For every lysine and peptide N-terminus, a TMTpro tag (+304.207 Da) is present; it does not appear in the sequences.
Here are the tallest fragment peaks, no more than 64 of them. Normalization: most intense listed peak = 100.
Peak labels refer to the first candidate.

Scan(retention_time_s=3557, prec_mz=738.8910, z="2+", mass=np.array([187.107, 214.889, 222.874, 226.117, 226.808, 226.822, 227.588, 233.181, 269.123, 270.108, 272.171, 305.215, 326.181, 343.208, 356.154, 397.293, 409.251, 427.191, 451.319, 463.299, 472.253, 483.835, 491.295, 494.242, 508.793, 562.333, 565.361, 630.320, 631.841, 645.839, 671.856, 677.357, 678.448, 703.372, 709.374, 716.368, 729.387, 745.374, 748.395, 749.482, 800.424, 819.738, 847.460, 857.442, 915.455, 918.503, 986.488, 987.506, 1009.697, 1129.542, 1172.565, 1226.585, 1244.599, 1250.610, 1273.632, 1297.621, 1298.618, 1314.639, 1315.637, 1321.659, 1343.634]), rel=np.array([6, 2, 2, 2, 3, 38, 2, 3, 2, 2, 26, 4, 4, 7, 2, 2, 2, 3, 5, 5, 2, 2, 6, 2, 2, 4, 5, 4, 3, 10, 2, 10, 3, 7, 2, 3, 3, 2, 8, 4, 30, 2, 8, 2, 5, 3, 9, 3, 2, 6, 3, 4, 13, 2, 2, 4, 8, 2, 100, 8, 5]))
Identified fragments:
- 187.107: y2 +PA
- 343.208: y3 +R
- 472.253: y4 +E
- 630.320: y6 +AS
- 729.387: y7 +V
- 800.424: y8 +A
- 915.455: y9 +D
- 986.488: y10 +A
- 491.295: b1 +W
- 562.333: b2 +A
- 677.357: b3 +D
- 748.395: b4 +A
- 847.460: b5 +V
- 918.503: b6 +A
- 645.839: b9^2+ +SER
- 326.181: y3-17
- 463.299: a1
- 305.215: whole tag
Putative peptide: WADAVASERPA [confident]
PTMs: only the fixed ones; Formula: C59[13C]7H102N16[15N]2O20; Theoretical neutral mass: 1475.7693 Da; Share of listed intensity explained: 30%; Precursor neutral mass: 1475.767 Da; Stretches of unproven order: P10-A11

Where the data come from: Enzymatic digestion was performed using trypsin. The instrument used was Orbitrap Fusion Lumos.